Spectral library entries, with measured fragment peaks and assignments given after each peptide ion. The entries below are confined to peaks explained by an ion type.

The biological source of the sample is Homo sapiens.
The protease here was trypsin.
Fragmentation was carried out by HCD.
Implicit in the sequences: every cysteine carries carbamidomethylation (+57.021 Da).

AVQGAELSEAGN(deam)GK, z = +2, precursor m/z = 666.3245
129.103 114 y1-H2O
143.118 738 a2
171.113 492 b2
204.134 257 y2
299.171 210 b3
376.182 227 y4
447.220 532 y5
572.264 945 y12-H2O^2
663.289 999 y7
776.383 739 y8
905.420 533 y9
976.470 177 y10
1033.484 761 y11
1144.509 211 y12-NH3
Est. probability: 99%